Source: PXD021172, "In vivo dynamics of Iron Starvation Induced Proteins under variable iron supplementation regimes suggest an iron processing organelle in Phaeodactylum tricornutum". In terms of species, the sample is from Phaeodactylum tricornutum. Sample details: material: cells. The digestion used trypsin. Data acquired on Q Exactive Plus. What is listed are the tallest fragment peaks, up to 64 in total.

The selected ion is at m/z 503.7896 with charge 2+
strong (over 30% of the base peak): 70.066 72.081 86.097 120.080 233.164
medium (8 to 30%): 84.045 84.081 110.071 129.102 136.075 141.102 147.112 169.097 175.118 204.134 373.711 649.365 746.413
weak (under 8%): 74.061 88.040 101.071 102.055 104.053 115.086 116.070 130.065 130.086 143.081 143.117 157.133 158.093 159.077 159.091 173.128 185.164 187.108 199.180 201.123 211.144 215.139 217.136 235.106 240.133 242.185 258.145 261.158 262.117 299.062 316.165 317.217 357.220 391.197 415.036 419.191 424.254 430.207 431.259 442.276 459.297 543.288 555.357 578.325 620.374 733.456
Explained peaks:
y1 +K	147.112
y2 +G	204.134
y3 +L	317.217
y4 +N	431.259
y5 +F	578.325
y6 +A	649.365
y7 +P	746.413
y7(2+)	373.711
b2 +FI	261.158
y1-H2O	129.102
y1-NH3	130.086
y2-NH3	187.108
a2	233.164
internal PA-CO	141.102
internal PA	169.097
internal IP	211.144
internal FN	262.117
internal PAF	316.165
internal PAFN	430.207
internal PAFNL	543.288
immonium P	70.066
immonium K-NH3	84.081
immonium L/I	86.097
immonium F	120.080
Top hit: FIPAFNLGK 99%
Elemental formula: C50H75N11O11
Monoisotopic mass: 1005.5648 Da
Precursor error: -0.1 ppm
Explained intensity: 67%
Bonds covered: 7 of 8
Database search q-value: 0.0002
Protein: ABC transporter domain-containing protein (PTTT1_LOCUS16744, A0A8J9X2W3)
Location: 286-294
Order not shown by the fragments: F1-I2